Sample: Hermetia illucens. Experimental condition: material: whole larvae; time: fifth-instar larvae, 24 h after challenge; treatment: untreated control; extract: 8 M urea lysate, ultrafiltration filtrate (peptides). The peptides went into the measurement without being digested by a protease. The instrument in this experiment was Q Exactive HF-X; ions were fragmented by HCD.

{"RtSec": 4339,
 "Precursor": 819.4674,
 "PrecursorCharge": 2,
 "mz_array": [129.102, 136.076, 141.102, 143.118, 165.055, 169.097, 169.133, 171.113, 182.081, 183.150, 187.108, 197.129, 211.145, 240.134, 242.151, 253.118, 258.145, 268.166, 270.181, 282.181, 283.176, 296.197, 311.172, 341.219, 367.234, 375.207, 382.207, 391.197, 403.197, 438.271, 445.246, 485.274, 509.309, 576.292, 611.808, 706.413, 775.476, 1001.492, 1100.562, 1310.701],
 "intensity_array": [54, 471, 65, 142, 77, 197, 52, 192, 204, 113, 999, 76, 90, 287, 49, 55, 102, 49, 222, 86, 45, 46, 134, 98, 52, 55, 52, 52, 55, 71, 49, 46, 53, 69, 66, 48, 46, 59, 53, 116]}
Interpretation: GIVAPIAYSAPVVAAAPA - 0.45 or GLVAPLAYSAPVVAAAPA - 0.45
What each peak is, assuming the first: 136.076 is imm Y, 143.118 is a2, 169.097 is y2-H2O, 169.133 is int(PV-CO), 171.113 is b2, 183.150 is int(PI-CO), 187.108 is y2, 197.129 is int(PV), 211.145 is int(PI), 240.134 is y3-H2O, 242.151 is int(VAA), 258.145 is y3, 268.166 is int(VAP), 270.181 is b3, 282.181 is int(API), 296.197 is int(PVV), 311.172 is y4-H2O, 341.219 is b4, 367.234 is int(APVV), 438.271 is b5, 445.246 is int(PIAY), 509.309 is int(PVVAAA)